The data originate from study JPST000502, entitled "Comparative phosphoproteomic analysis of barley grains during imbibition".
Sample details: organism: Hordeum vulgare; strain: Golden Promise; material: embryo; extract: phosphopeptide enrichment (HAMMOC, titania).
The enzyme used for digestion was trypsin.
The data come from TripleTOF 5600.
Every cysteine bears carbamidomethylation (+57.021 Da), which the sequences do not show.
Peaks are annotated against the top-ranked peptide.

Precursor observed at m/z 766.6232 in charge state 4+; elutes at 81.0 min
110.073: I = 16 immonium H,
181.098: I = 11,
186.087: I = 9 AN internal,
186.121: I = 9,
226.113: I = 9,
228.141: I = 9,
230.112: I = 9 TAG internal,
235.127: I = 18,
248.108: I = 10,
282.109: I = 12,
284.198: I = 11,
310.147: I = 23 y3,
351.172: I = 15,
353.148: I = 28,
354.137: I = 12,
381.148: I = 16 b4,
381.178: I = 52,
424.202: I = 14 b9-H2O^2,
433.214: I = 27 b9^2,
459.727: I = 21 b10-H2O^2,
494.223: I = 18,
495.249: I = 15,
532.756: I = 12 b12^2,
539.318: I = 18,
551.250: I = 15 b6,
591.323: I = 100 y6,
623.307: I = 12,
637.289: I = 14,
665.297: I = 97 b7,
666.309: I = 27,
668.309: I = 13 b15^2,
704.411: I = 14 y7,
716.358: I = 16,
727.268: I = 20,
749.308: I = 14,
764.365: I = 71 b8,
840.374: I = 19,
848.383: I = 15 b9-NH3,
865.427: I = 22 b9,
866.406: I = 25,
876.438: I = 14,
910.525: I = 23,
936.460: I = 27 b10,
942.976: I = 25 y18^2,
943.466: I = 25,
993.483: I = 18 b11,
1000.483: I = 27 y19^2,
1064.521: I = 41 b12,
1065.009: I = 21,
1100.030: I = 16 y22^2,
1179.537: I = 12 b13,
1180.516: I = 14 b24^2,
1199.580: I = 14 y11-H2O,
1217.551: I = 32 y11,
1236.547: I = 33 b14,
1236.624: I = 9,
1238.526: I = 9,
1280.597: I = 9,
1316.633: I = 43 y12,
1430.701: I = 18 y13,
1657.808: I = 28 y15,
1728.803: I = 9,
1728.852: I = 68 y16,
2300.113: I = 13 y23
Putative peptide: HAGDLGNVTAGADGVANINVTDCHIPLAGPH (99%)
Monoisotopic mass: 3062.4628 Da
Precursor mass error: +0.3 ppm
Matched intensity: 64%
Bond coverage: 18 of 30
Observed mass: 3062.464 Da
Termini: one end was not made by the enzyme
Order not fixed by the main ion series: H1-D4, L5-G6, N17-I18, T21-H24, P26-A28, G29-H31